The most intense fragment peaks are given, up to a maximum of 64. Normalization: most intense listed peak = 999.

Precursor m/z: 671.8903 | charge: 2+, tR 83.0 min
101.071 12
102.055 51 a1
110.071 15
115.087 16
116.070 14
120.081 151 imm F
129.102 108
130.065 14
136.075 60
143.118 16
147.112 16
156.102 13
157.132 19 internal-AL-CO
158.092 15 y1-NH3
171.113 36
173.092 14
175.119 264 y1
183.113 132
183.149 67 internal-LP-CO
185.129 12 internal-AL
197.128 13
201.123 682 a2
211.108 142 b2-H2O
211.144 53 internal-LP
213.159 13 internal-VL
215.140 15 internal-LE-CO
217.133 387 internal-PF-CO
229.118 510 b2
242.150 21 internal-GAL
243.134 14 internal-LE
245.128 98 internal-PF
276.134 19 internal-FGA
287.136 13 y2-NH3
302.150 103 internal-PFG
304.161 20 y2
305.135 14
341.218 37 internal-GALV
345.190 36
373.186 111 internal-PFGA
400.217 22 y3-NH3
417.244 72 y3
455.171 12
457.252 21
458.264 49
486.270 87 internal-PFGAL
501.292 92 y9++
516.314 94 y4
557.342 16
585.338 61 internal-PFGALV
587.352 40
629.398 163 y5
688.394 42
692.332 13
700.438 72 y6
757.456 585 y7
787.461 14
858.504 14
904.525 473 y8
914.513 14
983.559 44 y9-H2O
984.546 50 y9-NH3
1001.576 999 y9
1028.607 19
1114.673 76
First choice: EVLPFGALVLER
How sure: 99%
Could also be: none
Elemental formula: C63H103N15O17; Backbone bonds with an ion: 10 of 11; Observed mass: 1341.766 Da

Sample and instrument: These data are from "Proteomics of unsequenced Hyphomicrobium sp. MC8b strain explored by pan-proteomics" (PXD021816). Species of origin: Hyphomicrobium sp. MC8b. Protease used: trypsin. The instrument in this experiment was Q Exactive HF.